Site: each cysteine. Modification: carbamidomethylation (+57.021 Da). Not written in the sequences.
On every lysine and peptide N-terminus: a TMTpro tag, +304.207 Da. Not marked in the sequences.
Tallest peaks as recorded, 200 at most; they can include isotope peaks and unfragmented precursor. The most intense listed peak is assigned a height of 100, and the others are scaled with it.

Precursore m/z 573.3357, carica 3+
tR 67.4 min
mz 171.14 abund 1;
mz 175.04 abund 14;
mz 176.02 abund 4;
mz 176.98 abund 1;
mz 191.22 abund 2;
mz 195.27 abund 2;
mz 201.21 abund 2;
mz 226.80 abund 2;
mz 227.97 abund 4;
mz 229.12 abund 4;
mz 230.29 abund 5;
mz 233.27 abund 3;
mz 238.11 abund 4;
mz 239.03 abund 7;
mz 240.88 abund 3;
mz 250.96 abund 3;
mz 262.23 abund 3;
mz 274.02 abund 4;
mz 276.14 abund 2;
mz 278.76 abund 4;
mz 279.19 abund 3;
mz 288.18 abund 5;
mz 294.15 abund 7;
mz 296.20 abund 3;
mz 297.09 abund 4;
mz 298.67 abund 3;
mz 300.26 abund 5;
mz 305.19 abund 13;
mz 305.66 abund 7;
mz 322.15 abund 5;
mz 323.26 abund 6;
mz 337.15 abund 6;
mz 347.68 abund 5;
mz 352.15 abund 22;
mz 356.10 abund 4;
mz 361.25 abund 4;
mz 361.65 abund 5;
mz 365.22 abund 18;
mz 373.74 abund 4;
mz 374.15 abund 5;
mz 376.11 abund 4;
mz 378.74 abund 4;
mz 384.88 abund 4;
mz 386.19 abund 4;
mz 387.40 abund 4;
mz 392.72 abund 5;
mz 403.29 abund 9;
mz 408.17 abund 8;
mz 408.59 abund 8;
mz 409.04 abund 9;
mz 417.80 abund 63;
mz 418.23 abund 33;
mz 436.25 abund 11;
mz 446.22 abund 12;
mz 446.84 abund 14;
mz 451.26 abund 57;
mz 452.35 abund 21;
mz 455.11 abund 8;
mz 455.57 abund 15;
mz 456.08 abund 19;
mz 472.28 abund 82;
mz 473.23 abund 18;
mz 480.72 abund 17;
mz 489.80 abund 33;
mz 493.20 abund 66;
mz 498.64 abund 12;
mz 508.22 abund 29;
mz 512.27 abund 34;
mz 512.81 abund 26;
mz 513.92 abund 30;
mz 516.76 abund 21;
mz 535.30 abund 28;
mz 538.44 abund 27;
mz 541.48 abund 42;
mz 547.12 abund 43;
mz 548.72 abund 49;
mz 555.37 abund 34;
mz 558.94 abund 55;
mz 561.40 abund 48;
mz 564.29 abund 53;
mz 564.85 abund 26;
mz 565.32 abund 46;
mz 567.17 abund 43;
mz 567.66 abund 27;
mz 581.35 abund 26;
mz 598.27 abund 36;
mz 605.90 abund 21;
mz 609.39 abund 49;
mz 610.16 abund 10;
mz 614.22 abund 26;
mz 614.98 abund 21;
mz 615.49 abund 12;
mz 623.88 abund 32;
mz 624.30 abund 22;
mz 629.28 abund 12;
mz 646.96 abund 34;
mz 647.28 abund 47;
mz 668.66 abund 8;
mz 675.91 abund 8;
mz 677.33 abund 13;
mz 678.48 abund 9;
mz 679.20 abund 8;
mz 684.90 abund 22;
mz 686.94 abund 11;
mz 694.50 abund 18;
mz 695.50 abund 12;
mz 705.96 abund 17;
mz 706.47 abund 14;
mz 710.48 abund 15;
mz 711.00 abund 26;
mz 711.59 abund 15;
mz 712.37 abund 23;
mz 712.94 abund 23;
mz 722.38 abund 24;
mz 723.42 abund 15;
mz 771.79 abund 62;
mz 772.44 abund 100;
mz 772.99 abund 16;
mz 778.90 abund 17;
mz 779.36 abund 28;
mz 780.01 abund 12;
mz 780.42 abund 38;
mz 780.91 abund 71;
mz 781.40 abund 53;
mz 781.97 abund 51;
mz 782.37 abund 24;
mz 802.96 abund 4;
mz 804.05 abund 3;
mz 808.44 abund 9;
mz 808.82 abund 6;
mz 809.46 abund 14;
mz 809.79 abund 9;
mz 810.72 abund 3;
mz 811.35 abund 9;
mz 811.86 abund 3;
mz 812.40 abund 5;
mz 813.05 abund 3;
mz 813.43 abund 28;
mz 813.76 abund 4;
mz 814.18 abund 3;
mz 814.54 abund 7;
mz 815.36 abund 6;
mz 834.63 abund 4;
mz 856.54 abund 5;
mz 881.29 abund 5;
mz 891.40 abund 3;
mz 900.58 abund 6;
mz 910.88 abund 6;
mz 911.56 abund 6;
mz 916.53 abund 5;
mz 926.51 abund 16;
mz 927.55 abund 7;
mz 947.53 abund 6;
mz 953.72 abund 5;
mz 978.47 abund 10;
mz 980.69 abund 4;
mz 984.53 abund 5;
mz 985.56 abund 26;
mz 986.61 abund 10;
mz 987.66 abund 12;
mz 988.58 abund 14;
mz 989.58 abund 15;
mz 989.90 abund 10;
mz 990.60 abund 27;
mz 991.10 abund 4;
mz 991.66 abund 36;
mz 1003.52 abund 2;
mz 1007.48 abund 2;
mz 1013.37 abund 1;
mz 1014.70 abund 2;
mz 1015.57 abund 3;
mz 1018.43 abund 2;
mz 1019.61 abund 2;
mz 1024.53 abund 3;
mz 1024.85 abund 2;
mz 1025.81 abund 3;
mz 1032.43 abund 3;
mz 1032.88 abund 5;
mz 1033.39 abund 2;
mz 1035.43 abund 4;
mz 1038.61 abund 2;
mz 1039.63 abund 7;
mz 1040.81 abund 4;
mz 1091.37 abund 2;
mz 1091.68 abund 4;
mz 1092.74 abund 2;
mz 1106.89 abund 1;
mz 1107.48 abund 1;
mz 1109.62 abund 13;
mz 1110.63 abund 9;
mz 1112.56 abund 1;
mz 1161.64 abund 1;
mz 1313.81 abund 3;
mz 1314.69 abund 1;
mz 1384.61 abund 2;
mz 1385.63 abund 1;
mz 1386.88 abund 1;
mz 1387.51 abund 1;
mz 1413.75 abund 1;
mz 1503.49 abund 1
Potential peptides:
#1 LYLNTSIHPSIR: near certain
Modifications: only the fixed ones
Monoisotopic mass: 1716.9847 Da
Intensity explained: 20%
Cleavages seen: 10 of 11
Protein: Uncharacterized protein (KY5_6403c, A0A291QI82)
Protein's organism: Streptomyces formicae
Neutral mass: 1716.985 Da
Order not fixed by the main ion series: P9-S10
Peak annotations: 175.04 y1 | 288.18 y2 | 305.19 y5 2+ | 418.23 b1 | 456.08 y8 2+ | 472.28 y4 | 473.23 y4 13C | 489.80 b6-H2O 2+ | 512.81 y9 2+ | 555.37 b7 2+ | 567.66 precursor-H2O 3+ | 581.35 b2 | 609.39 y5 | 623.88 b8 2+ | 694.50 b3 | 722.38 y6 | 772.44 b11 2+ | 808.44 b4 | 809.46 y7 | 1024.53 y9 | 1109.62 b7 | 1110.63 b7 13C

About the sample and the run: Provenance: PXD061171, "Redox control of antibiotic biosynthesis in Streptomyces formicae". organism=Streptomyces formicae. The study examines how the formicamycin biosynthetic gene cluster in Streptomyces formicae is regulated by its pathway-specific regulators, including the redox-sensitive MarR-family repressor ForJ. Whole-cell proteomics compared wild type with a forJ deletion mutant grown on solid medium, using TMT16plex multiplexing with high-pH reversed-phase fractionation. The sample: material: whole-cell biomass; medium: SFM agar; time: 5 days growth. Cleavage enzyme: trypsin. Fragmentation: CID; instrument: Orbitrap Eclipse. MS2 resolution: low (0.5 m/z tolerance).